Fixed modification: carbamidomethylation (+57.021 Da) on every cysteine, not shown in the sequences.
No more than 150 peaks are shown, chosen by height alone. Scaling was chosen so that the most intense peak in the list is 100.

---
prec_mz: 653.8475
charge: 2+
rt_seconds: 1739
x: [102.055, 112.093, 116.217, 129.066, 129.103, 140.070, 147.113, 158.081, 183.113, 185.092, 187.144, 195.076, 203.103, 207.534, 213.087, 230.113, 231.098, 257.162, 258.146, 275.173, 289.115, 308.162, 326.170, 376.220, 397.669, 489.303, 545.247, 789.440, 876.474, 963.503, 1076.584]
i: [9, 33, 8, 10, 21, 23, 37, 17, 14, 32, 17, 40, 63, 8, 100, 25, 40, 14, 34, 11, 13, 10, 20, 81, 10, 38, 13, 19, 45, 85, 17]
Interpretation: ETLSSSNVITQK - firm
Molecular formula: C54H95N15O22
Monoisotopic mass: 1305.6776 Da
Error: +2.2 ppm
Bond coverage: 8 of 11
Neutral mass: 1305.680 Da
Residues the ladder does not order: E1-T2, S6-V8
Labelled peaks:
213.087	b2-H2O
963.503	y9
376.220	y3
203.103	a2
876.474	y8
231.098	b2
489.303	y4
147.113	y1
258.146	y2-NH3
230.113	int. TQ
129.103	y1-H2O
326.170	b3-H2O
789.440	y7
1076.584	y10
257.162	y2-H2O
289.115	int. SSN
275.173	y2
102.055	a1

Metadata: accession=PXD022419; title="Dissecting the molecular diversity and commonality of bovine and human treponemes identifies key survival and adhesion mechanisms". Recorded for this sample: organism: Treponema pedis; material: cell pellet. The digest was prepared with trypsin. MS used: Q Exactive.